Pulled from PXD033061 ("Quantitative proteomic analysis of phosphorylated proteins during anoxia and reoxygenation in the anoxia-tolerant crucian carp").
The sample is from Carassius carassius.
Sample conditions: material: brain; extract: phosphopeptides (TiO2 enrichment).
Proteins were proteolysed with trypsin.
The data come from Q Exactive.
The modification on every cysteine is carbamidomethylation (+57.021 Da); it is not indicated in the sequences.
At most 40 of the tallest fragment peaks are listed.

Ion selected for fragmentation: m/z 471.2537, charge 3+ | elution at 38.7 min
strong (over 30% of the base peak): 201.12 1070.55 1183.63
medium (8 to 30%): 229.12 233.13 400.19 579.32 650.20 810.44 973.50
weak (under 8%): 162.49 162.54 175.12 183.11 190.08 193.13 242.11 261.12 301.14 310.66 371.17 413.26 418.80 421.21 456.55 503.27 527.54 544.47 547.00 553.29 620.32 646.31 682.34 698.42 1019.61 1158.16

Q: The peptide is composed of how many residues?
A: Peptide length = 11 residues.

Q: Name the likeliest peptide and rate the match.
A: DLLPYKEYKDK
Confidence in the match: almost certain

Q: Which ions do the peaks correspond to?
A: {"553.29": "y4", "682.34": "y5", "810.44": "y6", "973.50": "y7", "1070.55": "y8", "1183.63": "y9", "229.12": "b2", "201.12": "a2", "233.13": "internal PY-CO", "261.12": "internal PY", "421.21": "internal YKE"}

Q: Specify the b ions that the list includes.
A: b2.

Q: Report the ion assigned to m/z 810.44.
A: m/z 810.44 = y6; the last 6 residues (KEYKDK), charge 1+.